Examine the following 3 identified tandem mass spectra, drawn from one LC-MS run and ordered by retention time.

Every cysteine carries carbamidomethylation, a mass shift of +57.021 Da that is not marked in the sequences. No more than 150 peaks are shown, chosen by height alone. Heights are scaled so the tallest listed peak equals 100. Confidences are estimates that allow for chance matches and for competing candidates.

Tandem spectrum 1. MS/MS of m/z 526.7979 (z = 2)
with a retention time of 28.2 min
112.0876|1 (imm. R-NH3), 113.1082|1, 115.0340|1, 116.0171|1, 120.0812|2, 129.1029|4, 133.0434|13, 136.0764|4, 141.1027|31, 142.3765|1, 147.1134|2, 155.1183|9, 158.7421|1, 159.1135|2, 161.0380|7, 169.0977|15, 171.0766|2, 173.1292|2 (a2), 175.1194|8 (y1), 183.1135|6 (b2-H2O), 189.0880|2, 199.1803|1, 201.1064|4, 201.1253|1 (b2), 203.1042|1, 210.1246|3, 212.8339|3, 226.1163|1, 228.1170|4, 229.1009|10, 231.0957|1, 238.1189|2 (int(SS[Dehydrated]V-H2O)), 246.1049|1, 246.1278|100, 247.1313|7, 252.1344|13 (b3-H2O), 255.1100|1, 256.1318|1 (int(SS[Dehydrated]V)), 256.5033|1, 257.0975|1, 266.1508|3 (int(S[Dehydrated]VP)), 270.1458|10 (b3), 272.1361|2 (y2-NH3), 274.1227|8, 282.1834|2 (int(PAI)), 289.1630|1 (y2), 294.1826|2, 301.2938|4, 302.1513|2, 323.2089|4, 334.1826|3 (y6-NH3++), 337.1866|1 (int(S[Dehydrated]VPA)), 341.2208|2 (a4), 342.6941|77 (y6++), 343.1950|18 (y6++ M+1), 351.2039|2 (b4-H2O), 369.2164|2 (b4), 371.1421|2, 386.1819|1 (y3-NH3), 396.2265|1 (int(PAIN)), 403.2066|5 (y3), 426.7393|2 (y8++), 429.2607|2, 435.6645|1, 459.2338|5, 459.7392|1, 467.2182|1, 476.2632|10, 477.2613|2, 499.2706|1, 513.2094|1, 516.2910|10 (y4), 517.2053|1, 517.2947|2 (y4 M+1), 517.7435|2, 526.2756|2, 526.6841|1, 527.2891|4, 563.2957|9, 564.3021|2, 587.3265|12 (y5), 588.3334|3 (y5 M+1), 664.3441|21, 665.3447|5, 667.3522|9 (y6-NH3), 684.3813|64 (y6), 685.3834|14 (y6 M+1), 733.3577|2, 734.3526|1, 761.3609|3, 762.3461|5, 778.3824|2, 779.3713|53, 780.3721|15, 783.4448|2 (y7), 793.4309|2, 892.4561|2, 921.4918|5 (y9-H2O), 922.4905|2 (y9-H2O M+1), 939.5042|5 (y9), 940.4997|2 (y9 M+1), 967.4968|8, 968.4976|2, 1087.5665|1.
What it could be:
  ISS[Dehydrated]VPAINNR (0.85)
  something else (0.15)
Error: +3.6 ppm | Matched intensity: 41% | Protein: Prolargin (PRELP, P51888)

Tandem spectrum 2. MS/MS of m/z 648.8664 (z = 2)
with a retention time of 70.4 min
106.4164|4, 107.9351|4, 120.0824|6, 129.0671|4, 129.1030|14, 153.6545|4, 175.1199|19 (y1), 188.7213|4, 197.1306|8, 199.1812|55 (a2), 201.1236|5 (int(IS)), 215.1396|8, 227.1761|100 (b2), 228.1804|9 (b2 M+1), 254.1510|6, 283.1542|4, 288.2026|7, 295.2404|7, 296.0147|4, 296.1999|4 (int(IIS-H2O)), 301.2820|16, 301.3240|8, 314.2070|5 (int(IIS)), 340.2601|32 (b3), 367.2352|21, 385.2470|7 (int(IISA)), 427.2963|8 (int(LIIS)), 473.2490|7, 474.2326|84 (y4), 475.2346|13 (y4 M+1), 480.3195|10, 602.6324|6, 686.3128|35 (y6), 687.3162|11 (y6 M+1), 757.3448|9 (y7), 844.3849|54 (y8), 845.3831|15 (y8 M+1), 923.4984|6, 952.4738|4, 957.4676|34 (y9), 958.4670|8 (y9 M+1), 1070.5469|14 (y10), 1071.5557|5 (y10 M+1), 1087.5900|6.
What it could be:
  LLIISAPDPSN[Deamidated]R (0.95)
Error: +7.5 ppm | Matched intensity: 76% | Protein: Sushi repeat-containing protein SRPX2 (SRPX2, O60687)

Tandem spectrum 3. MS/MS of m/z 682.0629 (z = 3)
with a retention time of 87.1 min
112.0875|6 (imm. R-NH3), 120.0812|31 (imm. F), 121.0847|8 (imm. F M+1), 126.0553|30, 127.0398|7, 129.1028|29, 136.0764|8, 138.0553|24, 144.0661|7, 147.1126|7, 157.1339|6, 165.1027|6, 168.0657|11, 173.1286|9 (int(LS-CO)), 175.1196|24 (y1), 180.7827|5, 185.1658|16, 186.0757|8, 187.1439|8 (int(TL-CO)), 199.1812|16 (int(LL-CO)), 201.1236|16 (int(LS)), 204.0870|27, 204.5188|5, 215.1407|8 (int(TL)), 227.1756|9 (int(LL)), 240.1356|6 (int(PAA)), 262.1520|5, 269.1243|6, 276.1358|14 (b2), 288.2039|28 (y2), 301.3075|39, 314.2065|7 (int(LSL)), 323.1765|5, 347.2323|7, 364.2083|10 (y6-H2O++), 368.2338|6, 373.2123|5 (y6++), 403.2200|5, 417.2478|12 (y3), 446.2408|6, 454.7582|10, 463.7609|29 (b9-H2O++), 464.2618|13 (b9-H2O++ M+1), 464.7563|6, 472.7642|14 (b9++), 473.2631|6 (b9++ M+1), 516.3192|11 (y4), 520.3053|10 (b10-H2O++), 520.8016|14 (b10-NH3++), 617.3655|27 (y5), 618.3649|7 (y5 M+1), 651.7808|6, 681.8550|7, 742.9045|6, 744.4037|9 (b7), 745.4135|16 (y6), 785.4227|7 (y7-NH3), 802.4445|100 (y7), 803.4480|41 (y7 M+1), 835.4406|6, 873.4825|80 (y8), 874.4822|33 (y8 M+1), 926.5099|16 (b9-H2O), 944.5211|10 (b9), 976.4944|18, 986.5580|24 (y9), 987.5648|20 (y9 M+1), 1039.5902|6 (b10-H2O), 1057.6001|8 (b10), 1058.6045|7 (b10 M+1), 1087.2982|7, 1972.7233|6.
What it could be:
  FQKPAATLSLLAGQTVELR isolated at M+1 (0.99)
Matched intensity: 68% | Protein: Platelet-derived growth factor receptor-like protein (PDGFRL, Q15198)

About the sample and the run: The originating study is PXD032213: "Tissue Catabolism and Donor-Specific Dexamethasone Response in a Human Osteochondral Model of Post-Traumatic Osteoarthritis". The biological source of the sample is Homo sapiens. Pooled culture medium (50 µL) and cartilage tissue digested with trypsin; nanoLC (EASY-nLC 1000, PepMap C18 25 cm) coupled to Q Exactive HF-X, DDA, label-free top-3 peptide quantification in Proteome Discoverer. Conditions of this sample: material: articular cartilage; clinical group: normal (Collins grade 0-1); treatment: no treatment; time: 21 days culture; medium: low-glucose phenol red-free DMEM. For digestion, trypsin was used. Recorded with HCD fragmentation (instrument: Q Exactive HF-X).